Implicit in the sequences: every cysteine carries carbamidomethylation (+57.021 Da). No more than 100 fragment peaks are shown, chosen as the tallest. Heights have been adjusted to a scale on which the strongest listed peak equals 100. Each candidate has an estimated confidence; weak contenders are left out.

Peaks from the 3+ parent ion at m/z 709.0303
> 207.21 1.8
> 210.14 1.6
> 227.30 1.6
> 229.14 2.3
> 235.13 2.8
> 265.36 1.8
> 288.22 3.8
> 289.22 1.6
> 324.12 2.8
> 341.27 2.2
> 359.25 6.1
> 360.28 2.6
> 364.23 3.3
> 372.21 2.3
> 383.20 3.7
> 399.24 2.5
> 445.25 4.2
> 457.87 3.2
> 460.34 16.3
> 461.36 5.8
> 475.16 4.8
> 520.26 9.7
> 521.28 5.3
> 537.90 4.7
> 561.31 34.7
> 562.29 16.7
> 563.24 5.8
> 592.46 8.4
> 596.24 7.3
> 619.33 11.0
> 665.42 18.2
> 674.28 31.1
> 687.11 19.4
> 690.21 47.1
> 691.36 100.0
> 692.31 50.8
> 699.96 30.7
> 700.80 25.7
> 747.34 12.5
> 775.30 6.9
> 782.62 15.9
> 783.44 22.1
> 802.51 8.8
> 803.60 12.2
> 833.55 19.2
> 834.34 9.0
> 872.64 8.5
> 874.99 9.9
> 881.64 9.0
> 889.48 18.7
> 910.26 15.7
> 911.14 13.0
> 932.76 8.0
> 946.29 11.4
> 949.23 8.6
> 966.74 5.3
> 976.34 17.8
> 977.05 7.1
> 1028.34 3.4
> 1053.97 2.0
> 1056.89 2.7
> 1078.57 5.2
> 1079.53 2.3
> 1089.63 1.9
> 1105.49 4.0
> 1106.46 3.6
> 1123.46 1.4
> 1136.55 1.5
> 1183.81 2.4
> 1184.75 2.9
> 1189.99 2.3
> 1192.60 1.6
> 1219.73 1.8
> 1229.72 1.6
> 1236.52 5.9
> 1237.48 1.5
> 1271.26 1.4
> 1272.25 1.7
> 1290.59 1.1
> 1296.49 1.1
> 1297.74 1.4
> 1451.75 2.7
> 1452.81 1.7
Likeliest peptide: SFEGVNLSDSSISQLTTALR
Confidence: very high, 99%
PTMs: none
Molecular formula: C90H149N25O34
Calculated mass: 2124.0699 Da
Precursor mass error: -0.4 ppm
Bonds covered: 14 of 19
Explained peaks: 288.22 (y2), 359.25 (y3), 460.34 (y4), 561.31 (y5), 674.28 (y6), 802.51 (y7), 889.48 (y8), 445.25 (y8²⁺), 1089.63 (y10), 690.21 (y13²⁺), 803.60 (y15²⁺), 881.64 (y17²⁺), 946.29 (y18²⁺), 235.13 (b2), 364.23 (b3), 520.26 (b5), 747.34 (b7), 1123.46 (b11), 1236.52 (b12), 1451.75 (b14), 782.62 (b15²⁺), 833.55 (b16²⁺), 976.34 (b19²⁺), 341.27 (y3-H2O), 872.64 (y17-H2O²⁺), 1105.49 (b11-H2O), 874.99 (b17-H2O²⁺), 461.36 (y4+i), 1237.48 (b12+i), 1452.81 (b14+i)

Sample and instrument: The sample was taken from Arabidopsis thaliana. Protease: trypsin. Instrument = LTQ Orbitrap Velos. MS2 resolution: low (0.5 m/z tolerance).